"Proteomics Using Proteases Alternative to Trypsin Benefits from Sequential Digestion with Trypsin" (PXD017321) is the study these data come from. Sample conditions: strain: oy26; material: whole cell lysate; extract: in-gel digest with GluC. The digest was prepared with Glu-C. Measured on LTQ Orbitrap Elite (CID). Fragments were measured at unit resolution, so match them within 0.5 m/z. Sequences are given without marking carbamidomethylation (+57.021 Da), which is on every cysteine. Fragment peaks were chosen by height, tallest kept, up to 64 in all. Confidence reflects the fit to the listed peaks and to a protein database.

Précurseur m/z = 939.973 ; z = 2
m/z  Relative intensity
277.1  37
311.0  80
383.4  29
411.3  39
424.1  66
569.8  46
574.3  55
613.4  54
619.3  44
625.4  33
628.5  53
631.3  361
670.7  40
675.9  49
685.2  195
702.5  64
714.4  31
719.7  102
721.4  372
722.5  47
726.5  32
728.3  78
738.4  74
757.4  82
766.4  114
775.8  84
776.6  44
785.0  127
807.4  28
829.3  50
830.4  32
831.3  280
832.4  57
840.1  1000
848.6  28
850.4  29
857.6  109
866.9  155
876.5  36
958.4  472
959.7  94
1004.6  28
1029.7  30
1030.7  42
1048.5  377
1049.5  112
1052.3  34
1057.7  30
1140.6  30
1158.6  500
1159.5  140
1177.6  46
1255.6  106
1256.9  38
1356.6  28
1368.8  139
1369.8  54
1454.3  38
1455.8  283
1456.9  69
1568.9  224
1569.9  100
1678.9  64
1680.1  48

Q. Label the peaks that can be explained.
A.
y2 +YE	311.0
y3 +I	424.1
y6 +PTV	721.4
y7 +E	850.4
y9 +PT	1048.5
y10 +E	1177.6
y14	1678.9
y14++	840.1
b6	702.5
b7 +E	831.3
b10 +PTE	1158.6
b11 +P	1255.6
b12 +T	1356.6
b13 +V	1455.8
b14 +I	1568.9
b14++	785.0
b6-NH3	685.2
b10-H2O	1140.6
b15-H2O++	857.6
y6 M+1	722.5
y9 M+1	1049.5
b13 M+1	1456.9
b14 M+1	1569.9
y14 M+1	1680.1

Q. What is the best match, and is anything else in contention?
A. TVPKFEEPTEPTVIYE
Match probability: 99%

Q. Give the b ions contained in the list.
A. b6, b7, b10, b11, b12, b13 and b14.

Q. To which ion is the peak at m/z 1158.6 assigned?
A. That peak, m/z 1158.6, is b10: the first 10 residues (TVPKFEEPTE), charge 1+.